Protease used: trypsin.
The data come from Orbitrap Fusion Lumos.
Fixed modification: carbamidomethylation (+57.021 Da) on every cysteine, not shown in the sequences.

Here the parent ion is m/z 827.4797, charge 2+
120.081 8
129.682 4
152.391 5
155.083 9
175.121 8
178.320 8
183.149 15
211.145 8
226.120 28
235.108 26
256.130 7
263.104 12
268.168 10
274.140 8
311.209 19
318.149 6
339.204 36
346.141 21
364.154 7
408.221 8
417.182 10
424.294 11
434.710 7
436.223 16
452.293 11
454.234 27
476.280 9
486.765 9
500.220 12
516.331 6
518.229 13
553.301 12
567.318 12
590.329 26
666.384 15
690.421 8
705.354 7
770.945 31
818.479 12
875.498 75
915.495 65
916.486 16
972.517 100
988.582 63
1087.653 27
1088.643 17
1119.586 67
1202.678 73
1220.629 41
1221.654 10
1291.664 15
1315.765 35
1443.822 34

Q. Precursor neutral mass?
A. 1652.945 Da, i.e. (m/z − 1.00728) × 2.

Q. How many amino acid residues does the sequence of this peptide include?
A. Peptide length = 16 residues.

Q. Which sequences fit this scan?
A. LPGAIDVIGQTITISR
Probability correct: 0.99

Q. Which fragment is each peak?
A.
int PG: 155.083
y1+: 175.121
a2+: 183.149
b2+: 211.145
int PGA: 226.120
b3+: 268.168
a4+: 311.209
b4+: 339.204
a5+: 424.294
b5+: 452.293
int PGAID: 454.234
y4+: 476.280
int PGAIDV: 553.301
b6+: 567.318
b7+: 666.384
y6+: 690.421
y15++: 770.945
y7+: 818.479
y8+: 875.498
y9+: 988.582
y10+: 1087.653
y11+: 1202.678
y12+: 1315.765
y14+: 1443.822
Another precursor seems to contribute: DFTATFGPLDSLNTR, charge 2, m/z 827.91; its peaks: b2+ 263.104, b3+ 364.154, y5+ 590.329, y6+ 705.354, y8+ 915.495, y9+ 972.517, y10+ 1119.586, y11+ 1220.629, y12+ 1291.664